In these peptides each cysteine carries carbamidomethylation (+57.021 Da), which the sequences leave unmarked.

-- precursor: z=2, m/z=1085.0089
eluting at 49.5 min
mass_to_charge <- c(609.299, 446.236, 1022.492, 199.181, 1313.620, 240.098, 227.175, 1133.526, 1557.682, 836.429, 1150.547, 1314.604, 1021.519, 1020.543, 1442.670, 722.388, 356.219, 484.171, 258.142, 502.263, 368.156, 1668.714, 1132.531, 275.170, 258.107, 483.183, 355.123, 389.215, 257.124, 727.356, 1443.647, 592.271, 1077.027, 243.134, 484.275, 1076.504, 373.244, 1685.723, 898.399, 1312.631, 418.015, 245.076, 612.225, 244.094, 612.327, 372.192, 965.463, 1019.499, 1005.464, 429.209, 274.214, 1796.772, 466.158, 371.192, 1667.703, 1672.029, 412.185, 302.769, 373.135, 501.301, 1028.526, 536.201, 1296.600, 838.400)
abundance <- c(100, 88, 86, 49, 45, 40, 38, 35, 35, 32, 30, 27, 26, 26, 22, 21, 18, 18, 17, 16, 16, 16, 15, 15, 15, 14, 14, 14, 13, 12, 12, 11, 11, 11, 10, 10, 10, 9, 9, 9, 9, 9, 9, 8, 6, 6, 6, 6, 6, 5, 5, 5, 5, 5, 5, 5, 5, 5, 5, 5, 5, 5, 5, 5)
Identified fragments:
ion	m/z
a(2)	199.181
b(2)	227.175
int(EQ-18)	240.098
int(LE)	243.134
int(QD)	244.094
int(DE)	245.076
int(QQ)	257.124
int(EQ)	258.107
y(2)-17	258.142
y(2)	275.170
int(QDE-18)	355.123
b(3)	356.219
int(LEQ)	371.192
y(3)-17	372.192
int(QDE)	373.135
y(3)	389.215
y(4)-17	429.209
y(4)	446.236
b(4)	484.275
int(QDEY)	536.201
y(5)-17	592.271
y(5)	609.299
b(5)	612.327
y(6)	722.388
b(6)	727.356
y(7)	836.429
b(7)-18	838.400
y(15)-18^2+	898.399
y(8)	965.463
y(9)-17	1005.464
y(9)	1022.492
parent-17^2+	1076.504
y(10)-17	1133.526
y(10)	1150.547
y(11)-17	1296.600
y(11)	1313.620
y(12)	1442.670
y(13)	1557.682
y(14)-18	1667.703
y(14)-17	1668.714
y(14)	1685.723
y(15)-17	1796.772
What it could be: {"LLEQQDEYQGQ(deam)NIYGNQK": "90%", "LLEQQDEYQGQN(deam)IYGNQK": "5%"}
Positional isomers that this scan does not fully resolve.
Formula: C93H141N25O35; Theoretical neutral mass: 2168.0022 Da; Intensity explained: 78%; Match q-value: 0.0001; Protein: Fat-body protein 1 (Fbp1, Q04691); Protein positions: 332-349; Species: Drosophila melanogaster; Residues whose order the peaks leave open: Q17-K18

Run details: Species of origin: Drosophila melanogaster. Sample details: material: flight muscle. Peptides were produced with trypsin as the protease. Instrument: Q Exactive HF, HCD.